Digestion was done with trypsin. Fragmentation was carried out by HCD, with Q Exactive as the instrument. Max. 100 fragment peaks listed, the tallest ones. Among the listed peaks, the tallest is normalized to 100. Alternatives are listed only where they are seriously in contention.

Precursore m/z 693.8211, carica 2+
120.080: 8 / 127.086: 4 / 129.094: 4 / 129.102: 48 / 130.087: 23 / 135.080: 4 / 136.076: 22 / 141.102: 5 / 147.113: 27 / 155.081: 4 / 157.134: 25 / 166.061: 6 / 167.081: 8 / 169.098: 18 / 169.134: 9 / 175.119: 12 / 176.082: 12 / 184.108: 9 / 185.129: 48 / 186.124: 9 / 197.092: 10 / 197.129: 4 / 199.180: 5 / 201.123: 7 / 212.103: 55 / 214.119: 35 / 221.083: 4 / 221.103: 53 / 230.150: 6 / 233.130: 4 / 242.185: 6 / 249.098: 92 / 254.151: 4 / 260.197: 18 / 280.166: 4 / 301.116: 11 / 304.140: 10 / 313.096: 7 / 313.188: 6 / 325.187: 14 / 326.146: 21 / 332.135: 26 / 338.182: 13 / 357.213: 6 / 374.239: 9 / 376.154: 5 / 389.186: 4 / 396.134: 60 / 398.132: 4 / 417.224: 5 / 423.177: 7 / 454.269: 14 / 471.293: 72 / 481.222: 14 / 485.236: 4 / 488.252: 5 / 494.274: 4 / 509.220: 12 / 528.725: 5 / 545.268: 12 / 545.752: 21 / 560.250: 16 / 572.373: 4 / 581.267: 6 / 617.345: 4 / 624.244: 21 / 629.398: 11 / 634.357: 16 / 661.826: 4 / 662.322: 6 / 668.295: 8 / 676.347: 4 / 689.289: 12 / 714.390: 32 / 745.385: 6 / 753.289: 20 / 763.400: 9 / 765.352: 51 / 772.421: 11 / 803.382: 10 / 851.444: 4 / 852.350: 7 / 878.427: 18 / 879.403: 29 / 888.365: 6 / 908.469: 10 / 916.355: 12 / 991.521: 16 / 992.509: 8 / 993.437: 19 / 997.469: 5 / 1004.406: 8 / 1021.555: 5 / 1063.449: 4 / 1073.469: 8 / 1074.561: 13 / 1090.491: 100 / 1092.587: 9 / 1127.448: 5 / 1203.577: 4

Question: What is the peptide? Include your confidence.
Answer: (pyro)-QHM(ox)LDEYPNLK - secure, 99%

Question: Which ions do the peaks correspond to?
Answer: b2+ at 249.098, y4+ at 471.293, b3+ at 396.134, a2+ at 221.103, y1-H2O+ at 129.102, y1+ at 147.113, b3-CH4SO+ at 332.135, y1-NH3+ at 130.087, Y immonium at 136.076, b5+ at 624.244, b6+ at 753.289, y7+ at 878.427, y2+ at 260.197, y5+ at 634.357, b5-CH4SO+ at 560.250, int(PNL) at 325.187, y4-NH3+ at 454.269, a4+ at 481.222, b7+ at 916.355, b6-CH4SO+ at 689.289, b4+ at 509.220, y6+ at 763.400, y3+ at 374.239, b7-CH4SO+ at 852.350, y2-H2O+ at 242.185, y6-H2O+ at 745.385, y3-NH3+ at 357.213, precursor-CH4SO++ isotope at 662.322, b9+ at 1127.448, int(M(ox)LD) at 376.154, int(YPNL) at 488.252, precursor-CH4SO++ at 661.826, b9-CH4SO+ at 1063.449

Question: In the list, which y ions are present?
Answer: y1, y2, y3, y4, y5, y6 and y7.

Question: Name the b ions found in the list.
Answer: b2, b3, b4, b5, b6, b7 and b9.

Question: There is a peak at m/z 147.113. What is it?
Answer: The identity of the m/z 147.113 peak is y1+: the last residue (K), charge 1+.